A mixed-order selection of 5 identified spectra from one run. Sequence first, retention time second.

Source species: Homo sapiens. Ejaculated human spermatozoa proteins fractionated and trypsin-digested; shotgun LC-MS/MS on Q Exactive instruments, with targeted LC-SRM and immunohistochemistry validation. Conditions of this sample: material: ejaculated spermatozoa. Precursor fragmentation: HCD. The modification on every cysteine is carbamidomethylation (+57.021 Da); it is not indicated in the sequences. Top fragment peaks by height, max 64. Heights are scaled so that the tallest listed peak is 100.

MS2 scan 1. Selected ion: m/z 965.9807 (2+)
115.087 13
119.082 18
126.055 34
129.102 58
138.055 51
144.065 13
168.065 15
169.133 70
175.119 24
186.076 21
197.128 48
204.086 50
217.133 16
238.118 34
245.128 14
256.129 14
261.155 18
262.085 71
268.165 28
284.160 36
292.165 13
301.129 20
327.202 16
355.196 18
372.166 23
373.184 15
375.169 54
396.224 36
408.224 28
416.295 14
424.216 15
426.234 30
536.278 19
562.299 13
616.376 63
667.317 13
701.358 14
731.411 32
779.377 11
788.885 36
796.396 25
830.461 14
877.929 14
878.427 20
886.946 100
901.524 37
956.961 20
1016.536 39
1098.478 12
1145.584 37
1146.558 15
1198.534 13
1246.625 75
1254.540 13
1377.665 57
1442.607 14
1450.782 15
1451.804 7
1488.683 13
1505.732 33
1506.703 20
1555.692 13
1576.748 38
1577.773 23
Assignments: 416.30 [y3+], 616.38 [y5+], 731.41 [y6+], 830.46 [y7+], 1016.54 [y9+], 1145.58 [y10+], 1246.63 [y11+], 1377.67 [y12+], 1505.73 [y13+], 1576.75 [y14+], 788.89 [y14++], 886.95 [y16++], 256.13 [b3+], 355.20 [b4+], 426.23 [b5+], 129.10 [y1-H2O+], 1488.68 [y13-NH3+], 877.93 [y16-H2O++], 878.43 [y16-NH3++], 238.12 [b3-H2O+], 408.22 [b5-H2O+], 536.28 [b6-H2O+], 667.32 [b7-H2O+], 327.20 [a4+], 956.96 [precursor-H2O++], 169.13 [PV-CO internal], 197.13 [PV internal], 268.17 [PVA internal], 396.22 [PVAQ internal]
What it could be:
* GTPVAQMTEDAVDAERLK, probability 0.99
Elution time: 56.6 minutes

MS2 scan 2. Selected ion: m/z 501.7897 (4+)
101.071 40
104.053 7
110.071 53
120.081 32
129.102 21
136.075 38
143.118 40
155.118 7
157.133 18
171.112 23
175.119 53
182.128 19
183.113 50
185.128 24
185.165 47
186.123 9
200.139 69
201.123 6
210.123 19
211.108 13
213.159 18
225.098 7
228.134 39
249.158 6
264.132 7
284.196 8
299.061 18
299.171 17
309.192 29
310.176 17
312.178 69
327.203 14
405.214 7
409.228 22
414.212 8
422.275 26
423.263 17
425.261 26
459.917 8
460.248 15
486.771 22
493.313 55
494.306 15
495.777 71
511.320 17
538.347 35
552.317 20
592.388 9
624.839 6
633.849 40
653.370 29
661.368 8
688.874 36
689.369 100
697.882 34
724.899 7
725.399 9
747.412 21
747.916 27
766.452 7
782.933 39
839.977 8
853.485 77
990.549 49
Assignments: 175.12 [y1+], 312.18 [y2+], 425.26 [y3+], 538.35 [y4+], 653.37 [y5+], 766.45 [y6+], 853.49 [y7+], 990.55 [y8+], 495.78 [y8++], 552.32 [y9++], 633.85 [y10++], 697.88 [y11++], 747.41 [y12++], 782.93 [y13++], 228.13 [b2+], 327.20 [b3+], 511.32 [b5+], 486.77 [y8-H2O++], 624.84 [y10-H2O++], 688.87 [y11-H2O++], 689.37 [y11-NH3++], 210.12 [b2-H2O+], 211.11 [b2-NH3+], 309.19 [b3-H2O+], 310.18 [b3-NH3+], 422.28 [b4-H2O+], 423.26 [b4-NH3+], 493.31 [b5-H2O+], 494.31 [b5-NH3+], 592.39 [b6-H2O+], 724.90 [b13-H2O++], 725.40 [b13-NH3++], 101.07 [a1+], 200.14 [a2+], 143.12 [AV-CO internal], 157.13 [LA-CO internal], 171.11 [AV internal], 183.11 [SL-H2O internal], 185.13 [LA internal], 185.17 [VL-CO internal], 201.12 [SL internal], 213.16 [VL internal], 225.10 [HS internal], 284.20 [VLA internal], 299.17 [AVQ internal], 405.21 [QYL internal], 414.21 [YLH internal], 110.07 [imm H], 136.08 [imm Y], 747.92 [y12++ M+1]
What it could be:
* QVVLAVQYLHSLDLIHR, probability 0.99
Elution time: 68.2 minutes

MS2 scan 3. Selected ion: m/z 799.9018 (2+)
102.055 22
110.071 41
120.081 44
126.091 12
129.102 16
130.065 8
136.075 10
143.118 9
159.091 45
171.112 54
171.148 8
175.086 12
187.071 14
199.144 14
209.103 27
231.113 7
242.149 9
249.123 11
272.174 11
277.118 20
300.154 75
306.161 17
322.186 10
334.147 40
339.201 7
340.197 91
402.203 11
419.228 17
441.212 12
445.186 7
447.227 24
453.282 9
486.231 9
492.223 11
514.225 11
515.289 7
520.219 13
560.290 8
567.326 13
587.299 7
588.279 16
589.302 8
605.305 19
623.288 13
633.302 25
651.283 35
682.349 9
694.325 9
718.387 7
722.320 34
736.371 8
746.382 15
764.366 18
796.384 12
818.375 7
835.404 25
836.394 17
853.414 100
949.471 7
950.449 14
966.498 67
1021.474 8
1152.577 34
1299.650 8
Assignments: 340.20 [y3+], 453.28 [y4+], 567.33 [y5+], 682.35 [y6+], 796.38 [y7+], 853.41 [y8+], 966.50 [y9+], 1152.58 [y10+], 1299.65 [y11+], 171.11 [b2+], 300.15 [b3+], 447.23 [b4+], 633.30 [b5+], 746.38 [b6+], 322.19 [y3-H2O+], 835.40 [y8-H2O+], 836.39 [y8-NH3+], 949.47 [y9-NH3+], 143.12 [a2+], 419.23 [a4+], 605.31 [a5+], 718.39 [a6+], 187.07 [GE internal], 209.10 [HA internal], 249.12 [EF-CO internal], 277.12 [EF internal], 520.22 [GEFW internal], 102.06 [imm E], 110.07 [imm H], 120.08 [imm F], 159.09 [imm W]
What it could be:
* LGEFWLGNDNIHAL, probability 0.99
Elution time: 70.4 minutes

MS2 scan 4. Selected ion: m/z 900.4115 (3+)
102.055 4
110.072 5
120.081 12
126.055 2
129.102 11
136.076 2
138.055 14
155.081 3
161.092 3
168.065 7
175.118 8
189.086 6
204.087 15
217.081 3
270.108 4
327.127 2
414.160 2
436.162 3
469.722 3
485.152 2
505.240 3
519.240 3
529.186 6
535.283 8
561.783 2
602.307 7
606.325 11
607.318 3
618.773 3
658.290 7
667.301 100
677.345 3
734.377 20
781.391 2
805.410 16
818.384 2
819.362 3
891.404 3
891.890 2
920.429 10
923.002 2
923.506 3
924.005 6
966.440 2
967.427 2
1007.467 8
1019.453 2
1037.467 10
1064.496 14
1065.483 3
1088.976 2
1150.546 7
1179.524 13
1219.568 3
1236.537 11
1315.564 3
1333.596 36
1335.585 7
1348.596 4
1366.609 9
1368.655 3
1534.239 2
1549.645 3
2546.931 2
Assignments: 175.12 [y1+], 535.28 [y5+], 606.33 [y6+], 677.35 [y7+], 734.38 [y8+], 805.41 [y9+], 920.43 [y10+], 1007.47 [y11+], 1064.50 [y12+], 1179.52 [y13+], 1236.54 [y14+], 618.77 [y14++], 1333.60 [y15+], 667.30 [y15++], 1549.65 [y17+], 189.09 [b2+], 602.31 [b6+], 819.36 [b8+], 966.44 [b9+], 1037.47 [b10+], 519.24 [b10++], 1150.55 [b11+], 1366.61 [b13+], 818.38 [b16++], 1315.56 [y15-H2O+], 658.29 [y15-H2O++], 1019.45 [b10-H2O+], 1219.57 [b12-H2O+], 1348.60 [b13-H2O+], 161.09 [a2+], 155.08 [PG internal], 217.08 [SE internal], 270.11 [PGN[Deamidated] internal], 327.13 [PGN[Deamidated]G internal], 414.16 [PGN[Deamidated]GS internal], 436.16 [GCFA internal], 529.19 [PGN[Deamidated]GSD internal], 102.06 [imm E], 120.08 [imm F]
What it could be:
* TSGDKIGCFALSEPGN[Deamidated]GSDAGAASTTAR, probability 0.99
Elution time: 51.4 minutes

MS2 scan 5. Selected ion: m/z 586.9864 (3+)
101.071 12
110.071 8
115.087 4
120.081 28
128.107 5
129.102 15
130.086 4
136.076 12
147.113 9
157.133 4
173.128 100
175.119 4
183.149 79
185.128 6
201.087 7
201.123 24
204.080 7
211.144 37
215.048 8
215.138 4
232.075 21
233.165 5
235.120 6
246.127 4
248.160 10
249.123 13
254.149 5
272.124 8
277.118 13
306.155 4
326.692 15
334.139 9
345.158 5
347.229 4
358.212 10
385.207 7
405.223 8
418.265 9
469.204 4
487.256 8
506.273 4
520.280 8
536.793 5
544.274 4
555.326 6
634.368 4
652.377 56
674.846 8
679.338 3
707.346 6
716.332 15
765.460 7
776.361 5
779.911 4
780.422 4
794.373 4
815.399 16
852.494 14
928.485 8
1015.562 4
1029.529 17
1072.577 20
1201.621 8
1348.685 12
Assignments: 147.11 [y1+], 248.16 [y2+], 347.23 [y3+], 418.27 [y4+], 555.33 [y5+], 652.38 [y6+], 326.69 [y6++], 765.46 [y7+], 852.49 [y8+], 1015.56 [y9+], 1072.58 [y10+], 536.79 [y10++], 1201.62 [y11+], 1348.69 [y12+], 674.85 [y12++], 779.91 [y14++], 520.28 [y14+++], 201.12 [b2+], 129.10 [y1-H2O+], 130.09 [y1-NH3+], 634.37 [y6-H2O+], 173.13 [a2+], 183.15 [PI-CO internal], 211.14 [PI internal], 235.12 [PH internal], 249.12 [FE-CO internal], 277.12 [FE internal], 306.16 [PHA internal], 334.14 [FEG internal], 358.21 [PIF internal], 405.22 [PHAV internal], 487.26 [PIFE internal], 506.27 [PHAVT internal], 544.27 [PIFEG internal], 110.07 [imm H], 120.08 [imm F], 136.08 [imm Y]
What it could be:
* TVPIFEGYSLPHAVTK, probability 0.99
Probably co-isolated: ACLAEAITLVESTHSR, 3+, precursor 586.63. Ions: 175.12 [y1+], 232.08 [b2+], 345.16 [b3+], 716.33 [y6+], 815.40 [y7+], 928.49 [y8+], 1029.53 [y9+]
Elution time: 61.7 minutes